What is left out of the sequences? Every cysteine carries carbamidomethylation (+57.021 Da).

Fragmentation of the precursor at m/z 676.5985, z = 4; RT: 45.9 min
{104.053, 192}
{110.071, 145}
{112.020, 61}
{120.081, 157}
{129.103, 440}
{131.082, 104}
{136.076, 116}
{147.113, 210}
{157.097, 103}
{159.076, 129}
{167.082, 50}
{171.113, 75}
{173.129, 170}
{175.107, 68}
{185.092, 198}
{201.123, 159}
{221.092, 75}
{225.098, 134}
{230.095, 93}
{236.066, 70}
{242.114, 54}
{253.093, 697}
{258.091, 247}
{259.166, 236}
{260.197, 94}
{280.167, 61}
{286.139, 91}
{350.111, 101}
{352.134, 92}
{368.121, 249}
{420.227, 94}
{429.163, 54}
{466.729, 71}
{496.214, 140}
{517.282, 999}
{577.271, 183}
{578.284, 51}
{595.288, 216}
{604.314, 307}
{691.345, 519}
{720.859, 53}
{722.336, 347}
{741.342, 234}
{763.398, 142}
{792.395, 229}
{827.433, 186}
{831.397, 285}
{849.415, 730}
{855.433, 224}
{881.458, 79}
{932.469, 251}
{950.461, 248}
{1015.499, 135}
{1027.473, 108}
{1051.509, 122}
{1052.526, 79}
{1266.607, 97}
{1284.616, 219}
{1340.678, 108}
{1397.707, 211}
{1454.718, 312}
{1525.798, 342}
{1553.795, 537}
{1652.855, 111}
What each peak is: 147.113 -> y1 +K | 260.197 -> y2 +L | 420.227 -> y3 +C | 517.282 -> y4 +P | 604.314 -> y5 +S | 691.345 -> y6 +S | 792.395 -> y7 +T | 849.415 -> y8 +G | 950.461 -> y9 +T | 1051.509 -> y10 +T | 253.093 -> b2 +DH | 368.121 -> b3 +D | 496.214 -> b4 +K | 595.288 -> b5 +V | 855.433 -> b7 +FL | 1027.473 -> b9 +GD | 1284.616 -> b11 +KE | 1397.707 -> b12 +I | 1454.718 -> b13 +G | 1553.795 -> b14 +V | 1652.855 -> b15 +V | 129.103 -> y1-H2O | 831.397 -> y8-H2O | 466.729 -> y9-H2O++ | 350.111 -> b3-H2O | 577.271 -> b5-H2O | 1266.607 -> b11-H2O | 225.098 -> a2 | 1525.798 -> a14 | 131.082 -> internal TG-CO | 157.097 -> internal GV | 159.076 -> internal TG | 167.082 -> internal SP-H2O | 171.113 -> internal LG | 173.129 -> internal VT-CO | 185.092 -> internal SP | 201.123 -> internal VT | 230.095 -> internal PC-CO | 258.091 -> internal PC | 286.139 -> internal LGD | 110.071 -> immonium H | 120.081 -> immonium F
Call: DHDKVFLGDKEIGVVTTGTSSPCLK, 0.99
Elemental formula: C117H191N31O40S
Theoretical neutral mass: 2702.3585 Da
Mass error: +2.4 ppm
Share of listed intensity explained: 78%
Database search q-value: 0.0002
Residues whose order the peaks leave open: D1-H2, F6-L7, G8-D9, K10-E11

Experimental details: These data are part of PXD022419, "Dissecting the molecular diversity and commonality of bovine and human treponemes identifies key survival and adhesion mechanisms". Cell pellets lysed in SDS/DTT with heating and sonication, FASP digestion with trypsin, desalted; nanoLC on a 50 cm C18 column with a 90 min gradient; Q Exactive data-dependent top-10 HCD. The sample: organism: Treponema pedis; material: cell pellet. Cleaved with trypsin. Instrument of acquisition: Q Exactive.